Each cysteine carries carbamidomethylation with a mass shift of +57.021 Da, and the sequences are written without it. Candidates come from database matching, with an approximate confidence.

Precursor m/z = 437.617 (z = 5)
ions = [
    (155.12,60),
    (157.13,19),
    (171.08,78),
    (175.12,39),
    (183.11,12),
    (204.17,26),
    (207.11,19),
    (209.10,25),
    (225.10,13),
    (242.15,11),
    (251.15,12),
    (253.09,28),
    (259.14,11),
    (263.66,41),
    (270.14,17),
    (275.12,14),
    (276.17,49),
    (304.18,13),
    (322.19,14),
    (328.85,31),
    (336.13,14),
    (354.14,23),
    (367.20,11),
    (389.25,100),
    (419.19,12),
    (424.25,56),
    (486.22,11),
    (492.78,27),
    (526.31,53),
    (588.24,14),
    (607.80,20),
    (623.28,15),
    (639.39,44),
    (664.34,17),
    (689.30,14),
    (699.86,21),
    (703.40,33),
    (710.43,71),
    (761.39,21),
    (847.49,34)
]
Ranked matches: {"[+26.0157]-SGVTDHYALDDHHALHLTR": "90%"}
Matched intensity: 79% | Cleavages seen: 16 of 18 | Protein: Methylcrotonoyl-CoA carboxylase beta chain, mitochondrial (Mccc2, Q3ULD5) | Location: 270-288 | Measured neutral mass: 2183.049 Da | Residues the ladder does not order: S1-G2, T4-D5
Assignments:
| m/z | ion |
|---|---|
| 171.08 | b2 |
| 175.12 | y1 |
| 209.10 | int(HA) |
| 225.10 | int(DH-CO) |
| 242.15 | a3 |
| 251.15 | int(LH) |
| 253.09 | int(DH) |
| 259.14 | y2-NH3 |
| 263.66 | y4^2+ |
| 270.14 | b3 |
| 275.12 | int(HH) |
| 276.17 | y2 |
| 322.19 | int(HAL) |
| 328.85 | y8^3+ |
| 336.13 | int(TDH-H2O) |
| 354.14 | int(TDH) |
| 367.20 | y9^3+ |
| 389.25 | y3 |
| 424.25 | y7^2+ |
| 486.22 | b5 |
| 492.78 | y8^2+ |
| 526.31 | y4 |
| 607.80 | y10^2+ |
| 623.28 | b6 |
| 639.39 | y5 |
| 664.34 | y11^2+ |
| 699.86 | y12^2+ |
| 710.43 | y6 |
| 847.49 | y7 |

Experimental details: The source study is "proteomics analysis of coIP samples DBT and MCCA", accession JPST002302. Taxonomy: Mus musculus. Experimental condition: genotype: wild type; treatment: anti-MCCA antibody pull-down. Enzymatic digestion was performed using trypsin. Fragmentation: HCD; instrument: Q Exactive.